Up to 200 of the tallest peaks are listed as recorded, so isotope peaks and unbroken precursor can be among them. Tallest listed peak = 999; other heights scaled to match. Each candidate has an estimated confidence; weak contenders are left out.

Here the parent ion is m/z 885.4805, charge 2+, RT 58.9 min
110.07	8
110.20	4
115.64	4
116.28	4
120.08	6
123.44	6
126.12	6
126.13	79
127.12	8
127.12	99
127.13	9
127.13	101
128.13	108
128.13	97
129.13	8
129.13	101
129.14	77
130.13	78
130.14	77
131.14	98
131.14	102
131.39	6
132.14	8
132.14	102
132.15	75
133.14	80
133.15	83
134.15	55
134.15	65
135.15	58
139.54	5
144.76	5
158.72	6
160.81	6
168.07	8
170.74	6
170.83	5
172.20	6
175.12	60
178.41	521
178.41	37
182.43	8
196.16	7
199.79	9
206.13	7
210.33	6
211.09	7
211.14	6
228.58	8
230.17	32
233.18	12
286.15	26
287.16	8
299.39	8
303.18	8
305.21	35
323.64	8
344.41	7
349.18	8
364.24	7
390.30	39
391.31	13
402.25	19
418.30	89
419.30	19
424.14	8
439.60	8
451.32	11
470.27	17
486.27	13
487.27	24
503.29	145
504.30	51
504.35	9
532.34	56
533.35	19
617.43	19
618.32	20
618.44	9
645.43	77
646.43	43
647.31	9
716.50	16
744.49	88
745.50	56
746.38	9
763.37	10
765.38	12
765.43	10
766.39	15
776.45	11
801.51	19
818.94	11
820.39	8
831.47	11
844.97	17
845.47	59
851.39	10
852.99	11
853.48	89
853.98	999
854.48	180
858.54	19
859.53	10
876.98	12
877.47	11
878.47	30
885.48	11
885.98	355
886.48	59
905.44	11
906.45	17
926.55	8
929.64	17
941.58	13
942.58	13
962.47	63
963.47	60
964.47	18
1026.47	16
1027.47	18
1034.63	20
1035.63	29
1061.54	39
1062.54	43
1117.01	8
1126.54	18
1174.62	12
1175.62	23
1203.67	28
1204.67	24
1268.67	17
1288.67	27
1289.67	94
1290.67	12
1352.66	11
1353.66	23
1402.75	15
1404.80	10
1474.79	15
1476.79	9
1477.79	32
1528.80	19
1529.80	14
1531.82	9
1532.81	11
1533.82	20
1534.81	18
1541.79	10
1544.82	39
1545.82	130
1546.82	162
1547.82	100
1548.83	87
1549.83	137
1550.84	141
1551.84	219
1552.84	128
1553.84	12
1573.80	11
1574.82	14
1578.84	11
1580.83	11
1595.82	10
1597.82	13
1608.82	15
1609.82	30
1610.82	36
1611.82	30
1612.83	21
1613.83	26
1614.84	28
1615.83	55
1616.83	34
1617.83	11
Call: (tmtpro)-LNLVGGM(ox)FDTVQR
Assignment confidence: 0.99
Molecular formula: C71[13C]7H129N19[15N]2O23S
Calculated mass: 1768.9466 Da
Explained intensity: 40%
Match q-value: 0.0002
Precursor neutral mass: 1768.946 Da
Stretches of unproven order: M7-F8
Ions assigned: 120.08 [imm F]; 126.12 [reporter ion]; 126.13 [reporter ion]; 127.12 [reporter ion]; 127.12 [reporter ion]; 127.13 [reporter ion]; 127.13 [reporter ion]; 128.13 [reporter ion]; 128.13 [reporter ion]; 129.13 [reporter ion]; 129.13 [reporter ion]; 129.14 [reporter ion]; 130.13 [reporter ion]; 130.14 [reporter ion]; 131.14 [reporter ion]; 131.14 [reporter ion]; 132.14 [reporter ion]; 132.14 [reporter ion]; 132.15 [reporter ion]; 133.14 [reporter ion]; 133.15 [reporter ion]; 134.15 [reporter ion]; 134.15 [reporter ion]; 135.15 [reporter ion]; 175.12 [y1]; 286.15 [y2-NH3]; 287.16 [y2-NH3 13C]; 303.18 [y2]; 305.21 [tag ion]; 390.30 [a1]; 391.31 [a1 13C]; 402.25 [y3]; 418.30 [b1]; 419.30 [b1 13C]; 486.27 [y4-NH3]; 503.29 [y4]; 504.30 [y4 13C]; 504.35 [a2]; 532.34 [b2]; 533.35 [b2 13C]; 617.43 [a3]; 618.32 [y5]; 618.44 [a3 13C]; 645.43 [b3]; 646.43 [b3 13C]; 716.50 [a4]; 744.49 [b4]; 745.50 [b4 13C]; 801.51 [b5]; 853.48 [precursor-CH4SO²⁺]; 858.54 [b6]; 859.53 [b6 13C]; 885.48 [precursor²⁺]; 905.44 [y8-CH4SO]; 941.58 [b7-CH4SO]; 942.58 [b7-CH4SO 13C]; 962.47 [y9-CH4SO]; 963.47 [y9-CH4SO 13C]; 964.47 [y9-CH4SO 13C2]; 1026.47 [y9]; 1027.47 [y9 13C]; 1061.54 [y10-CH4SO]; 1062.54 [y10-CH4SO 13C]; 1174.62 [y11-CH4SO]; 1203.67 [b9-CH4SO]; 1204.67 [b9-CH4SO 13C]; 1288.67 [y12-CH4SO]; 1352.66 [y12]

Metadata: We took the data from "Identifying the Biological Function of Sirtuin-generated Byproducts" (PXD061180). The sample was prepared from Homo sapiens. Sample conditions: strain: HCT116; material: cell lysate; extract: soluble fraction after 48-58 °C heat gradient; multiplexed treatments: water control, O-acetyl-ADP-ribose, ADP-ribose, nicotinamide, NAD, AMP (1 mM each). Peptides were produced with trypsin as the protease. Which instrument and fragmentation? Orbitrap Fusion Lumos and HCD.